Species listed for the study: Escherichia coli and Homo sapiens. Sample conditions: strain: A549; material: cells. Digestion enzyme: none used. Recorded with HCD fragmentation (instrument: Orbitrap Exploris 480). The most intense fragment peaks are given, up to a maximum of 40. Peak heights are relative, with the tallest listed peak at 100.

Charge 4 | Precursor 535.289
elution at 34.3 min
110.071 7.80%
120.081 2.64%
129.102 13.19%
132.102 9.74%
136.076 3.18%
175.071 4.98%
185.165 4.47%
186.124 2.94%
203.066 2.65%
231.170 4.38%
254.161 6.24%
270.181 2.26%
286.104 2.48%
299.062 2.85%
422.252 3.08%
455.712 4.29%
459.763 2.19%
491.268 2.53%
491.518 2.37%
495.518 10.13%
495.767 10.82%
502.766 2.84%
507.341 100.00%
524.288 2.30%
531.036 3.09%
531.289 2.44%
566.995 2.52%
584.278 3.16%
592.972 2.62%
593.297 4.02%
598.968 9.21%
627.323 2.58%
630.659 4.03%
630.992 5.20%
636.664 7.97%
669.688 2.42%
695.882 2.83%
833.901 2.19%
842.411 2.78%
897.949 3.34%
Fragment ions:
ion	m/z
y1	132.102
y2	231.170
y8 2+	422.252
b2	203.066
b8 2+	455.712
b11 2+	584.278
b16 2+	833.901
b17 2+	897.949
b17 3+	598.968
b18 3+	636.664
b19 3+	669.688
b3-H2O	286.104
a2	175.071
parent-NH3 4+	531.036
imm(H)	110.071
imm(F)	120.081
parent-NH3 4+ isotope	531.289
Candidate: DSTHGKFHGTVKAENGKLVI [probable, 90%]
Intensity explained: 28%
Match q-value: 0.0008
Source protein: Glyceraldehyde-3-phosphate dehydrogenase (GAPDH, P04406)
Protein's organism: Homo sapiens
Neutral mass: 2137.127 Da